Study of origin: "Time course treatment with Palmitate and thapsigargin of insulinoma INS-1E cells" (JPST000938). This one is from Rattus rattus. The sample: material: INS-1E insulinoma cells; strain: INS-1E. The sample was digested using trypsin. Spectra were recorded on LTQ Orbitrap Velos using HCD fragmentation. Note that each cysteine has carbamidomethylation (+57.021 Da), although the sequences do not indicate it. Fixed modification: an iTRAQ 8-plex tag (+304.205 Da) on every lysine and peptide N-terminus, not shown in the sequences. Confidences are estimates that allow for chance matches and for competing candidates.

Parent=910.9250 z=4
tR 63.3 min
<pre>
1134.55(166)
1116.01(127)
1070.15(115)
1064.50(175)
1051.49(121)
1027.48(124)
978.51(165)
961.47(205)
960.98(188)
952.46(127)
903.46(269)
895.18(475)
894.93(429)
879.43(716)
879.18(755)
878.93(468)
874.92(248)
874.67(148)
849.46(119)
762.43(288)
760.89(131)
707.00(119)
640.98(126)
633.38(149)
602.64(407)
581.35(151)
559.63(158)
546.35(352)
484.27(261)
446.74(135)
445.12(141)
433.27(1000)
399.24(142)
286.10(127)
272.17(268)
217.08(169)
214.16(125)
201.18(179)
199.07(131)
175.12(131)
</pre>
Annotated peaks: 175.12 y1, 272.17 y2, 399.24 y7²⁺, 1070.15 y27³⁺, 433.27 b1, 546.35 b2, 633.38 b3, 762.43 b4, 849.46 b5, 978.51 b6, 581.35 y5-NH3, 961.47 b6-NH3, 1134.55 b8-H2O, 894.93 precursor-CH4SO⁴⁺, 895.18 precursor-CH4SO⁴⁺ M+1
Candidate: QLSESESSLEM(ox)DDERYFNEM(ox)SAQGLRPR - probable
Modifications: oxidation on M11 and oxidation on M20
Chemical formula: C143[13C]7H238N43[15N]O57S2
Mass error: -0.4 ppm
Backbone bonds with an ion: 9 of 27
Precursor neutral mass: 3639.671 Da
Order not fixed by the main ion series: S7-S21, A22-R26